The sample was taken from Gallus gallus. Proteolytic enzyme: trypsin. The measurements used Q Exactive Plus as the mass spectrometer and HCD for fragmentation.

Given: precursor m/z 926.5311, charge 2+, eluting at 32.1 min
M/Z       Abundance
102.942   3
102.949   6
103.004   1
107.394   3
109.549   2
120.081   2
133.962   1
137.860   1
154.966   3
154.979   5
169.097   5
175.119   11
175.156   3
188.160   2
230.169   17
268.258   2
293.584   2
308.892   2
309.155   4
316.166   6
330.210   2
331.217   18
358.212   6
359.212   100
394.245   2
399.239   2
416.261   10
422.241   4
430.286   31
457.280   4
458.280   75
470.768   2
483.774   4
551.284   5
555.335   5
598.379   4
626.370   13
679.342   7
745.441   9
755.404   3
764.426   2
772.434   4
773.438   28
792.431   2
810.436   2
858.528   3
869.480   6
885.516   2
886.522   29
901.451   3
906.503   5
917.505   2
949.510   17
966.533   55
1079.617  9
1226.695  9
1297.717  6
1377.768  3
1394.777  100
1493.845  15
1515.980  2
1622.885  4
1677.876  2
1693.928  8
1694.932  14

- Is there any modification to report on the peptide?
  Yes, the peptide has a TMT 6/10/11-plex tag on the N-terminus.

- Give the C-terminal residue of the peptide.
  R, that is, arginine.

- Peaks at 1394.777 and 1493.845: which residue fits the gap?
  The gap equals 99.068 and corresponds to valine (V), which has a residue mass of 99.068.

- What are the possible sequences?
  [TMT6plex]-EVPAFLPPNLEQLR [99%]

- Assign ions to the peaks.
  imm F: 120.08
int(PA): 169.10
y(1)+: 175.12
intact tag: 230.17
int(PPN): 309.16
int(PAF): 316.17
a(1)+: 331.22
int(FLP): 358.21
b(1)+: 359.21
y(3)-NH3+: 399.24
y(3)+: 416.26
int(LPPN): 422.24
a(2)+: 430.29
b(2)+: 458.28
y(8)++: 483.77
int(PPNLE): 551.28
b(3)+: 555.34
a(4)+: 598.38
b(4)+: 626.37
int(PPNLEQ): 679.34
a(5)+: 745.44
y(6)-NH3+: 755.40
y(6)+: 772.43
b(5)+: 773.44
a(6)+: 858.53
y(7)+: 869.48
b(6)+: 886.52
y(8)-NH3+: 949.51
y(8)+: 966.53
y(9)+: 1079.62
y(10)+: 1226.70
y(11)+: 1297.72
y(12)+: 1394.78
y(13)+: 1493.85

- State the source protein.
  Keratocan (PRELP, A0A8V1A1E8), residues 215 to 228.

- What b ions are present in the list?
  b1, b2, b3, b4, b5 and b6.

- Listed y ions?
  y1, y3, y6, y7, y8, y9, y10, y11, y12 and y13.

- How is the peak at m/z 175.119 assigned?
  m/z 175.119 represents y(1)+, namely the last residue (R), charge 1+.